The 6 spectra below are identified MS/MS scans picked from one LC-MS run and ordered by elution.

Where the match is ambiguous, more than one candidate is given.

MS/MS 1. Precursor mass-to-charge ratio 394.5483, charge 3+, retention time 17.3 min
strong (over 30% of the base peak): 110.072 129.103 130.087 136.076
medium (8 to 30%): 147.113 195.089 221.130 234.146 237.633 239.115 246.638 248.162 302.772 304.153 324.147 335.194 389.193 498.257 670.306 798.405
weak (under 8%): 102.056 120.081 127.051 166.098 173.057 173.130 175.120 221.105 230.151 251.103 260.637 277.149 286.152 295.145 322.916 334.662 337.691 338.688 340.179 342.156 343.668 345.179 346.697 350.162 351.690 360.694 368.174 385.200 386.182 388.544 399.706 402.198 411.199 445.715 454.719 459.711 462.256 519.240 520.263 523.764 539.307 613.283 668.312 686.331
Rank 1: ERPHSLVESK - 0.99
Calculated monoisotopic mass: 1180.6200 Da | Share of listed intensity explained: 44% | Bonds covered: 6 of 9 | Precursor neutral mass: 1180.623 Da | Stretches of unproven order: E1-R2, P3-H4, V7-E8
Assignments: 102.06 is a1, 110.07 is imm(H), 129.10 is y1-H2O, 130.09 is y1-NH3, 147.11 is y1, 234.15 is y2, 260.64 is b4 2+, 286.15 is b2, 295.15 is b5-H2O 2+, 304.15 is b5 2+, 345.18 is y3-H2O, 351.69 is b6-H2O 2+, 360.69 is b6 2+, 388.54 is precursor-H2O 3+, 462.26 is y4, 520.26 is b4
Probable second peptide in the scan: HTFKGDYSTK [z=3] - 239.12 is b2, 248.16 is y2, 335.19 is y3, 386.18 is b3, 498.26 is y4, 613.28 is y5, 670.31 is y6, 686.33 is b6, 798.41 is y7

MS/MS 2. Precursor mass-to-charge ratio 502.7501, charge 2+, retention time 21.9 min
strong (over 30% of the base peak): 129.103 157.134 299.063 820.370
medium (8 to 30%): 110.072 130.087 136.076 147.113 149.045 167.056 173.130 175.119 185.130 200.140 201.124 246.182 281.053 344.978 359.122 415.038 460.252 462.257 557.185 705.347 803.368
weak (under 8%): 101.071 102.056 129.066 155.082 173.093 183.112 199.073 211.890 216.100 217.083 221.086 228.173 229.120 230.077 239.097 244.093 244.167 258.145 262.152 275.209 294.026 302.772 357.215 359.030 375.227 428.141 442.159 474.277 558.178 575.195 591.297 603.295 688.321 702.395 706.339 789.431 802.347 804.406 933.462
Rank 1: ALDNESEVK - 0.99
Calculated monoisotopic mass: 1003.4822 Da | Share of listed intensity explained: 56% | Bonds covered: 8 of 8 | Precursor neutral mass: 1003.486 Da | Stretches of unproven order: none
Assignments: 102.06 is imm(E), 129.10 is y1-H2O, 130.09 is y1-NH3, 147.11 is y1, 157.13 is a2, 185.13 is b2, 199.07 is internal ES-H2O, 201.12 is internal LD-CO, 216.10 is internal NE-CO, 217.08 is internal ES, 228.17 is y2-H2O, 229.12 is internal LD, 230.08 is internal DN, 244.09 is internal NE, 246.18 is y2, 357.22 is y3-H2O, 359.12 is internal DNE, 375.23 is y3, 462.26 is y4, 591.30 is y5, 688.32 is y6-NH3, 705.35 is y6, 802.35 is y7-H2O, 820.37 is y7, 933.46 is y8

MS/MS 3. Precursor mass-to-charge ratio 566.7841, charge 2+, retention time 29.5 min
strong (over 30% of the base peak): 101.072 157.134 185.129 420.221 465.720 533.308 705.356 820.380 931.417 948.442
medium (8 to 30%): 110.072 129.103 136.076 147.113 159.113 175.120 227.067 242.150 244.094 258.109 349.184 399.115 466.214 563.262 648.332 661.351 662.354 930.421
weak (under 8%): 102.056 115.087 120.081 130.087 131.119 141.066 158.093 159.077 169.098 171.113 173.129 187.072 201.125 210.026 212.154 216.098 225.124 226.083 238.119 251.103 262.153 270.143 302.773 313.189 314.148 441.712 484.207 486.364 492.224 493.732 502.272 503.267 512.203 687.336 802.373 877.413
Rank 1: ALQDGDLASSR - 0.99
Calculated monoisotopic mass: 1131.5520 Da | Share of listed intensity explained: 69% | Bonds covered: 9 of 10 | Precursor neutral mass: 1131.554 Da | Stretches of unproven order: A1-L2
Assignments: 101.07 is imm(Q), 141.07 is internal AS-H2O, 157.13 is a2, 158.09 is y1-NH3, 159.08 is internal AS, 175.12 is y1, 185.13 is b2, 216.10 is internal QD-CO, 242.15 is internal LQ, 244.09 is internal QD, 262.15 is y2, 313.19 is b3, 349.18 is y3, 420.22 is y4, 465.72 is y9-H2O 2+, 466.21 is y9-NH3 2+, 533.31 is y5, 648.33 is y6, 705.36 is y7, 802.37 is y8-H2O, 820.38 is y8, 930.42 is y9-H2O, 931.42 is y9-NH3, 948.44 is y9

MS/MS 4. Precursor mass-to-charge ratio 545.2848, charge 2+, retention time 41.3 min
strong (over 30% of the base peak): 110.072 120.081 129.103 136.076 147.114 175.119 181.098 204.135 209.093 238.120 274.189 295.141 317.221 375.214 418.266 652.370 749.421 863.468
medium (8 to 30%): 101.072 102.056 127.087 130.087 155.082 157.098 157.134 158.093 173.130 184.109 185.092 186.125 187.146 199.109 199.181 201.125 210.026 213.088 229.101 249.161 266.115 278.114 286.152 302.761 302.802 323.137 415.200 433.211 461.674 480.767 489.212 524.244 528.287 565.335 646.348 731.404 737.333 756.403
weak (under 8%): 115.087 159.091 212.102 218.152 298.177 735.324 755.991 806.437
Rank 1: EPGGPSFTIGK - 0.99
Calculated monoisotopic mass: 1088.5502 Da | Share of listed intensity explained: 56% | Bonds covered: 10 of 10 | Precursor neutral mass: 1088.555 Da | Stretches of unproven order: none
Assignments: 102.06 is a1, 120.08 is imm(F), 127.09 is internal PG-CO, 129.10 is y1-H2O, 130.09 is y1-NH3, 147.11 is y1, 155.08 is internal PG, 157.10 is internal PS-CO, 185.09 is internal PS, 186.13 is y2-H2O, 199.11 is a2, 204.14 is y2, 209.09 is b2-H2O, 212.10 is internal PGG, 266.12 is b3-H2O, 317.22 is y3, 323.14 is b4-H2O, 375.21 is y7 2+, 418.27 is y4, 433.21 is internal PSFT, 480.77 is y10 2+, 565.34 is y5, 652.37 is y6, 731.40 is y7-H2O, 749.42 is y7, 806.44 is y8, 863.47 is y9

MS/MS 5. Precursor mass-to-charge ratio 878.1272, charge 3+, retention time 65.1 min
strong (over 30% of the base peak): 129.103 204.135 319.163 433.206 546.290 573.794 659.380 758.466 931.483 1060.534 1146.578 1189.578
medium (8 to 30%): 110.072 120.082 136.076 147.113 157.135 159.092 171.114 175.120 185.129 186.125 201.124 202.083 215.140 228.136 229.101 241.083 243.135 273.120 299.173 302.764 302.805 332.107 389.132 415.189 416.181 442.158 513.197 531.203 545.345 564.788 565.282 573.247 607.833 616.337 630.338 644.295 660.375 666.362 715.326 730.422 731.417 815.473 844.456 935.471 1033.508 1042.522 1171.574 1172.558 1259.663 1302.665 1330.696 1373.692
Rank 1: IGVKFNVGTDDIAIEESNAIINDGK - 0.99
Calculated monoisotopic mass: 2631.3392 Da | Share of listed intensity explained: 80% | Bonds covered: 18 of 24 | Precursor neutral mass: 2631.360 Da | Stretches of unproven order: I1-G2, V3-F5, T9-D11, A19-I20
Assignments: 120.08 is imm(F), 129.10 is y1-H2O, 147.11 is y1, 157.14 is internal IA-CO, 171.11 is b2, 185.13 is internal IA, 186.13 is y2-H2O, 202.08 is internal SN, 204.14 is y2, 215.14 is internal IE-CO, 228.14 is internal IN, 243.14 is internal IE, 273.12 is internal SNA, 299.17 is internal NAI, 319.16 is y3, 332.11 is internal TDD, 389.13 is internal GTDD, 415.19 is y4-H2O, 416.18 is y4-NH3, 433.21 is y4, 545.35 is b5, 546.29 is y5, 564.79 is b11-H2O 2+, 565.28 is b11-NH3 2+, 573.79 is b11 2+, 630.34 is b12 2+, 659.38 is b6, 730.42 is y7, 758.47 is b7, 815.47 is b8, 844.46 is y8, 931.48 is y9, 1042.52 is y10-H2O, 1060.53 is y10, 1146.58 is b11, 1171.57 is y11-H2O, 1172.56 is y11-NH3, 1189.58 is y11, 1259.66 is b12, 1302.67 is y12, 1330.70 is b13, 1373.69 is y13

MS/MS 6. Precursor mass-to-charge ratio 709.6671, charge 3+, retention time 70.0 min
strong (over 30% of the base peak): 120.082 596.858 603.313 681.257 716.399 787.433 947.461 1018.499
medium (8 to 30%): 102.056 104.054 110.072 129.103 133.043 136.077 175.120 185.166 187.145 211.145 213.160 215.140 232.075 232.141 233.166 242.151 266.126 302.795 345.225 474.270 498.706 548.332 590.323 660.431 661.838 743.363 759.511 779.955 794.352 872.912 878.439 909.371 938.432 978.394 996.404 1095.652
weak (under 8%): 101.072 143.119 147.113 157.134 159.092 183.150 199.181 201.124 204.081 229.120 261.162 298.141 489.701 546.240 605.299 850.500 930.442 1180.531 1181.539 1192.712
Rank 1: HQQDGDLDSLAC[Carbamidomethyl]ALEEIGR - 0.99
Calculated monoisotopic mass: 2125.9698 Da | Share of listed intensity explained: 51% | Bonds covered: 14 of 18 | Precursor neutral mass: 2125.979 Da | Stretches of unproven order: H1-Q2, Q3-D6
Assignments: 101.07 is imm(Q), 102.06 is imm(E), 110.07 is imm(H), 133.04 is imm(C(cam)), 175.12 is y1, 201.12 is internal SL, 204.08 is internal AC[Carbamidomethyl]-CO, 229.12 is y4-NH3 2+, 232.08 is internal AC[Carbamidomethyl], 232.14 is y2, 266.13 is b2, 345.23 is y3, 474.27 is y4, 489.70 is b9-H2O 2+, 498.71 is b9 2+, 546.24 is b10-H2O 2+, 603.31 is y5, 681.26 is b6, 716.40 is y6, 787.43 is y7, 794.35 is b7, 909.37 is b8, 930.44 is y8-NH3, 947.46 is y8, 978.39 is b9-H2O, 996.40 is b9, 1018.50 is y9, 1180.53 is b11, 1181.54 is b11 M+1

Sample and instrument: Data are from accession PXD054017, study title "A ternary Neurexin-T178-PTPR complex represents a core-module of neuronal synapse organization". Organisms in this study: Mus musculus and Rattus norvegicus. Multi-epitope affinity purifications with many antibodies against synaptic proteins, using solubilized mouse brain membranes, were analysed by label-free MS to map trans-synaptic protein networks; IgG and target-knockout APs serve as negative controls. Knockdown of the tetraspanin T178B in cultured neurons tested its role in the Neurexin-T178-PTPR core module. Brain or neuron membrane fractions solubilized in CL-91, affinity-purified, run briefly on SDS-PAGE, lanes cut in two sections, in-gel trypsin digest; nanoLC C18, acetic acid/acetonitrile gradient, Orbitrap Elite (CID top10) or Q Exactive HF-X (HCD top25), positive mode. Cleavage enzyme: trypsin. Fragmentation used: HCD.